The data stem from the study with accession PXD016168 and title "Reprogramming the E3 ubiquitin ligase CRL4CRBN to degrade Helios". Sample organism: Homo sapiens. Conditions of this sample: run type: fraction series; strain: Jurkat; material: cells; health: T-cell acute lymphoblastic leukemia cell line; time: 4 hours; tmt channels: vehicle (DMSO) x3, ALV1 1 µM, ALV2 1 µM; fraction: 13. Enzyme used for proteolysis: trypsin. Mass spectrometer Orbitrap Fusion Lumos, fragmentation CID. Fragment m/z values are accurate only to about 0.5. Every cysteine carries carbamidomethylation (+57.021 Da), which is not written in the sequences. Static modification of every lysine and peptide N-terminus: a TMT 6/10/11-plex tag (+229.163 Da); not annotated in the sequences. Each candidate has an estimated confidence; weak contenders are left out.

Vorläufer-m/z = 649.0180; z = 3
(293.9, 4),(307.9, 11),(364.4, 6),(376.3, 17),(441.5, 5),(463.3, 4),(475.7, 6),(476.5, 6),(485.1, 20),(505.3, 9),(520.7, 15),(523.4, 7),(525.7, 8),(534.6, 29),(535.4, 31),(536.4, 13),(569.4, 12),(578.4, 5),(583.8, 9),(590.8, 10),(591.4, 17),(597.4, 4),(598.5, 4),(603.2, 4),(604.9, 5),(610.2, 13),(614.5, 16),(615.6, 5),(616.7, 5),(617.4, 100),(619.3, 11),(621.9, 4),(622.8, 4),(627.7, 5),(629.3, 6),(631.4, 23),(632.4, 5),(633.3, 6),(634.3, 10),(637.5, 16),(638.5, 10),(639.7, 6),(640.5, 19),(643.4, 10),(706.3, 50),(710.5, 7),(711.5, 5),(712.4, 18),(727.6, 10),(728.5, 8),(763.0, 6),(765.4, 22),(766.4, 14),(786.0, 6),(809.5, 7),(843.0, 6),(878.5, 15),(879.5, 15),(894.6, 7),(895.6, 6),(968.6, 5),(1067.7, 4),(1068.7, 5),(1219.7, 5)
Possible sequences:
1. RVEIPGSVLDDLCSR	99%
Mods: only the fixed ones
Monoisotopic mass: 1944.0302 Da
Precursor mass error: +1.0 ppm
Explained intensity: 40%
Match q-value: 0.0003
Species: Homo sapiens
Neutral mass: 1944.032 Da
Order not shown by the fragments: R1-E3, P5-G6, L12-R15
Assigned peaks: 535.4 y4 | 765.4 y6 | 878.5 y7 | 610.2 y11^2 | 614.5 b3 | 307.9 b3^2 | 727.6 b4 | 364.4 b4^2 | 441.5 b6^2 | 968.6 b7 | 485.1 b7^2 | 1067.7 b8 | 534.6 b8^2 | 706.3 b11^2 | 633.3 y5-NH3 | 597.4 b3-NH3 | 710.5 b4-NH3 | 525.7 b8-H2O^2 | 643.4 precursor-H2O^3 | 536.4 y4 iso1 | 615.6 b3 iso1 | 766.4 y6 iso1